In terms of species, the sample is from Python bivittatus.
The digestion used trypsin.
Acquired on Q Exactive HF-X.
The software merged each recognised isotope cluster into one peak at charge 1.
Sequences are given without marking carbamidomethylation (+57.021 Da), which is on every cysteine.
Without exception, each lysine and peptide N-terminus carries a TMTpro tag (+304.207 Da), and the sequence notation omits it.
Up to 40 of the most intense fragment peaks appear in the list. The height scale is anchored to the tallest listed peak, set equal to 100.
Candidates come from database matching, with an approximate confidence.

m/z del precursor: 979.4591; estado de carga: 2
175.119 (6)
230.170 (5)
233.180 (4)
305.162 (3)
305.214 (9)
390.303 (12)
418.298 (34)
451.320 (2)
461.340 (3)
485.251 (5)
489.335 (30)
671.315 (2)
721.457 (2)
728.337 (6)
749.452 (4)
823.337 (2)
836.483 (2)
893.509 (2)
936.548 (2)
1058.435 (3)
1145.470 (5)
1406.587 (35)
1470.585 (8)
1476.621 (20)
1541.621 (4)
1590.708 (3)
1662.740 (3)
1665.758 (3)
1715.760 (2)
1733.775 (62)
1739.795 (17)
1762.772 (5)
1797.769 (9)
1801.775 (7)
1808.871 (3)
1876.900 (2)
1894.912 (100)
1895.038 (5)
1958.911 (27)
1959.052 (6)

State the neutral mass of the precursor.
(m/z − 1.00728) × 2 = 1956.904 Da.

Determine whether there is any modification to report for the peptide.
Yes (oxidation on M9).

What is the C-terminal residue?
R = arginine.

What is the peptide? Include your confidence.
* LAPYSGCSM(+15.99)GEYFR (almost certain)

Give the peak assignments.
175.119 (y1) | 305.162 (y2-NH3) | 305.214 (whole tag) | 390.303 (a1) | 418.298 (b1) | 461.340 (a2) | 485.251 (y3) | 489.335 (b2) | 671.315 (y5) | 721.457 (a4) | 749.452 (b4) | 836.483 (b5) | 893.509 (b6) | 1058.435 (y9-CH4SO) | 1145.470 (y10-CH4SO) | 1476.621 (y13-CH4SO)

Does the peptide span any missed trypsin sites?
It has none.